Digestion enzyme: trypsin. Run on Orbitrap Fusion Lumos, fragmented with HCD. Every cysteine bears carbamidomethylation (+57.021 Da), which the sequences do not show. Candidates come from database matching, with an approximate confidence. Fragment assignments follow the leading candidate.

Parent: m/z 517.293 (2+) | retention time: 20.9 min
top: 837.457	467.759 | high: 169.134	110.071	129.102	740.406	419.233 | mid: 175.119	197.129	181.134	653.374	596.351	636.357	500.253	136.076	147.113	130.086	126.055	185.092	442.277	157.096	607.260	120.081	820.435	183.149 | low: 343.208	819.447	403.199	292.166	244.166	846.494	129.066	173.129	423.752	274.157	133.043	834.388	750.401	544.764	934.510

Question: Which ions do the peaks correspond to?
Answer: 175.119 is y1, 442.277 is y4, 596.351 is y6, 653.374 is y7, 740.406 is y8, 837.457 is y9, 419.233 is y9++, 934.510 is y10, 467.759 is y10++, 197.129 is b2, 819.447 is y9-H2O, 820.435 is y9-NH3, 169.134 is a2, 157.096 is internal PS-CO, 185.092 is internal PS

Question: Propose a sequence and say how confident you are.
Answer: VPPSGPGPAVR (confidence 99%)